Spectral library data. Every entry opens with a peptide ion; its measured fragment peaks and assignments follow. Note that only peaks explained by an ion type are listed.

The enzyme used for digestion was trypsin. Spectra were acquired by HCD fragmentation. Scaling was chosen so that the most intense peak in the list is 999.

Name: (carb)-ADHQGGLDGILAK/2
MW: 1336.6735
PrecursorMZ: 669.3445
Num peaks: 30
129.102 388 y1-H2O
130.086 198 y1-NH3
147.113 451 y1
200.139 130 y2-H2O
218.150 673 y2
253.093 117 internal DH
266.124 108 internal HQ
331.234 409 y3
339.141 298 a3
367.136 386 b3
495.194 427 b4
501.339 351 y5
552.215 114 b5
554.808 619 y11++
609.236 111 b6
612.322 189 y12++
660.339 173 prec-H2O++
660.831 396 prec-NH3++
722.320 145 b7
786.469 158 y8
837.346 273 b8
843.492 999 y9
894.368 634 b9
954.525 332 y10-NH3
971.550 448 y10
979.457 159 a10
990.428 121 b10-NH3
1007.452 782 b10
1120.535 237 b11
1191.572 117 b12
Confidence in the match: high

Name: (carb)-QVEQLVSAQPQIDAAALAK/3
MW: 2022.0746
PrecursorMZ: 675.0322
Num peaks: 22
172.071 500 b1
201.123 149 y2-NH3
218.150 208 y2
258.108 91 internal DAA
271.140 224 b2
287.135 88 internal SAQ
357.177 151 internal VEQ
371.192 87 internal EQL
383.156 116 b3-NH3
400.182 140 b3
470.261 113 internal VEQL
499.287 411 y10++
511.214 102 b4-NH3
528.241 168 b4
624.298 98 b5-NH3
641.324 271 b5
659.372 214 y7
755.429 73 y8-NH3
772.455 235 y8
900.515 83 y9
997.566 999 y10
1283.691 172 y13
Confidence in the match: high